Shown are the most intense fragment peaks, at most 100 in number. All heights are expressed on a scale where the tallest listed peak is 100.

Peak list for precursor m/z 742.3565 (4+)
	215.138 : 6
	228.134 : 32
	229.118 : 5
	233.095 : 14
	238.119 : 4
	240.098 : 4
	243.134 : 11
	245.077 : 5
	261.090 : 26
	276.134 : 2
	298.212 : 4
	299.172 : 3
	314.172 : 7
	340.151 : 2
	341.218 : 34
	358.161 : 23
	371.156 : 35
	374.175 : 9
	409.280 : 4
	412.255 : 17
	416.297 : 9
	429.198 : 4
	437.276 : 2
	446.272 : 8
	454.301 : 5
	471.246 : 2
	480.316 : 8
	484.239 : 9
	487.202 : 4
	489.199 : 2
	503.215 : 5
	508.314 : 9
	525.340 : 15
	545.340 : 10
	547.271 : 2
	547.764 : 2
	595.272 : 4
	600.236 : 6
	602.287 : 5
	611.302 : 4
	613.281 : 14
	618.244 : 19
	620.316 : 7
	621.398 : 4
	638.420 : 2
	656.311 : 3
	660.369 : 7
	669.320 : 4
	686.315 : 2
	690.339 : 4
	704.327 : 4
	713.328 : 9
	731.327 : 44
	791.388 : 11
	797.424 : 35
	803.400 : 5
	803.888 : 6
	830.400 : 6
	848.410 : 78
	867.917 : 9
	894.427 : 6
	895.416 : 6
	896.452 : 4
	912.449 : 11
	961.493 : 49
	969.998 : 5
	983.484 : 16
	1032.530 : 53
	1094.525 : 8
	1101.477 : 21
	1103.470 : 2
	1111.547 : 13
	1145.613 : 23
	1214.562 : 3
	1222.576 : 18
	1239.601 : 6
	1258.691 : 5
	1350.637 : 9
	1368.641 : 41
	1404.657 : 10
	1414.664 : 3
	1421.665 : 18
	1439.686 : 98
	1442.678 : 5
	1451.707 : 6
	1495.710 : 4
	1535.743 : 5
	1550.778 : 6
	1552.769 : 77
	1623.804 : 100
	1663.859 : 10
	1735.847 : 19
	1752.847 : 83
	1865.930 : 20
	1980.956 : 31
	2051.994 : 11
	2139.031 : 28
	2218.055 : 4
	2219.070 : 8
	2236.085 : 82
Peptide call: MELEDLPSADLEALAEQQADHDELRK
Confidence in the match: 99%
Other candidates: -
Error: -0.2 ppm
Share of listed intensity explained: 67%
Source protein: Microtubule-actin cross-linking factor 1 (NEMVEDRAFT_v1g189121, A7SF35)
Taxon: Nematostella vectensis
Measured neutral mass: 2965.397 Da
Matched peaks:
215.138 internal-EL-28
229.118 internal-DL
233.095 a_2
243.134 internal-EL
245.077 internal-ED
261.090 b_2
314.172 internal-LEA
340.151 internal-LED-18
358.161 internal-LED
371.156 internal-PSAD
374.175 b_3
416.297 y_3
429.198 internal-ADLE
471.246 internal-LEDL
484.239 internal-PSADL
487.202 internal-ELED
503.215 b_4
545.340 y_4
547.271 y_9-18^2+
547.764 y_9-17^2+
600.236 b_5-18
611.302 y_10-18^2+
613.281 internal-PSADLE
618.244 b_5
660.369 y_5
731.327 b_6
797.424 y_6
803.400 y_14-18^2+
803.888 y_14-17^2+
867.917 y_15-18^2+
912.449 y_7
983.484 y_8
1094.525 y_9-17
1101.477 b_10
1111.547 y_9
1214.562 b_11
1222.576 y_10-17
1239.601 y_10
1350.637 y_11-18
1368.641 y_11
1421.665 y_12-18
1439.686 y_12
1535.743 y_13-17
1552.769 y_13
1623.804 y_14
1752.847 y_15
1865.930 y_16
1980.956 y_17
2051.994 y_18
2139.031 y_19
2218.055 y_20-18
2219.070 y_20-17
2236.085 y_20

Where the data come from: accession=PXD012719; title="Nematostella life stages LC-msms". organism=Nematostella vectensis. Enzymatic digestion was performed using trypsin. Mass spectrometer: Q Exactive. Multiply charged fragments may be listed at their singly charged m/z, since the data were charge-deconvoluted.